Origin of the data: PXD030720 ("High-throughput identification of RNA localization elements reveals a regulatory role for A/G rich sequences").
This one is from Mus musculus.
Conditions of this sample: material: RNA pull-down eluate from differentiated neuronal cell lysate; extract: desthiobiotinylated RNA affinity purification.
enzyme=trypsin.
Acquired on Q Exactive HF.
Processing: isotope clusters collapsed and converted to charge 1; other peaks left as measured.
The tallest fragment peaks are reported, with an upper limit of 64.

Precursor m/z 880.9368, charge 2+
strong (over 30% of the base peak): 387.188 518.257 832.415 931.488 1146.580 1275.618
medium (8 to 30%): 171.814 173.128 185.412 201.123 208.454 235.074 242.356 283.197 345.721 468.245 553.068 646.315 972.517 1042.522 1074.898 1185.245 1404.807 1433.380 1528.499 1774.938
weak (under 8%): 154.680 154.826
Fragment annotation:
* 518.257 = y4
* 646.315 = y5 +Q
* 832.415 = y7 +SV
* 931.488 = y8 +V
* 1146.580 = y10 +SQ
* 1275.618 = y11 +E
* 201.123 = b2 +SL
* 387.188 = b4 +AD
* 1042.522 = y9-NH3
* 468.245 = b5-H2O
* 173.128 = a2
Top candidate: SLADVESQVSVQNQEK, high
Formula: C72H121N21O30; Mass error: +0.1 ppm; Taxon: Mus musculus; Neutral mass: 1759.859 Da